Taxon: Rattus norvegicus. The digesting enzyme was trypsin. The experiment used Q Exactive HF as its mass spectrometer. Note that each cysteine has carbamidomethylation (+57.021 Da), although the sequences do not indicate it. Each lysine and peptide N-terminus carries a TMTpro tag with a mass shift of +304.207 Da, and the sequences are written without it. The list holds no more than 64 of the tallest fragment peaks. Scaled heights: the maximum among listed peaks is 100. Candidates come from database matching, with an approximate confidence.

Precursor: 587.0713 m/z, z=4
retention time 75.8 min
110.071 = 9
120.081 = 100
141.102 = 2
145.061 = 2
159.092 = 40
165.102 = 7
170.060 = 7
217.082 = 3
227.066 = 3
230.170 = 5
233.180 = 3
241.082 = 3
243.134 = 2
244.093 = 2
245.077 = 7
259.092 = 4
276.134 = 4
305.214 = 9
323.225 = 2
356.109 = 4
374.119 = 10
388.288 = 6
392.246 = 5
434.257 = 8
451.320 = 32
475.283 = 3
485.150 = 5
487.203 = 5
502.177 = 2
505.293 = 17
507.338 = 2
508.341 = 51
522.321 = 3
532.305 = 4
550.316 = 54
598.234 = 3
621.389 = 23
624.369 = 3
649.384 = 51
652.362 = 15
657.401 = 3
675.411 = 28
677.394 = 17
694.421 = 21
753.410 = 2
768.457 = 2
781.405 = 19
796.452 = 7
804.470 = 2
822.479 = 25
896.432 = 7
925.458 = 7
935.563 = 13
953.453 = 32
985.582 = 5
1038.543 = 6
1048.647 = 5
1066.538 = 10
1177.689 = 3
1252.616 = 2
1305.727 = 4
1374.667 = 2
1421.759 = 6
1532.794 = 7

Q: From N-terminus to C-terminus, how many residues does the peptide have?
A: Peptide length = 15 residues.

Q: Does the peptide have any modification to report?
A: No.

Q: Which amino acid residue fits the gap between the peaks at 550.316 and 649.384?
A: A residue mass of 99.068, that of valine (V), matches the observed gap of 99.068.

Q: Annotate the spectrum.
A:
m/z 120.081: F immonium
m/z 550.316: b3
m/z 649.384: b4
m/z 451.320: y1
m/z 675.411: y3
m/z 822.479: y4
m/z 621.389: a4
m/z 935.563: y5
m/z 374.119: internal DEE
m/z 110.071: H immonium
m/z 305.214: cleaved tag
m/z 796.452: b5
m/z 1532.794: y10-NH3
m/z 245.077: internal DE
m/z 1421.759: y9
m/z 1048.647: y6
m/z 392.246: b1
m/z 487.203: internal DEEL
m/z 276.134: internal FQ
m/z 356.109: internal DEE-H2O
m/z 532.305: b3-H2O
m/z 259.092: internal EE
m/z 227.066: internal DE-H2O
m/z 522.321: a3
m/z 657.401: y3-H2O
m/z 241.082: internal EE-H2O
m/z 1177.689: y7
m/z 475.283: b2-H2O
m/z 217.082: internal DE-CO
m/z 804.470: y4-H2O
m/z 768.457: a5
m/z 244.093: internal QD
m/z 243.134: internal EL
m/z 502.177: internal QDEE

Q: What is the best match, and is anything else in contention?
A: STGVFQDEELLFSHK
Confidence: firm

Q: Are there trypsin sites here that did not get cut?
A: It has none.

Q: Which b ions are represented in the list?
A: b1, b3, b4 and b5.

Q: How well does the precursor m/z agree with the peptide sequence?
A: Error 0.0 ppm vs. calculated m/z 587.0713.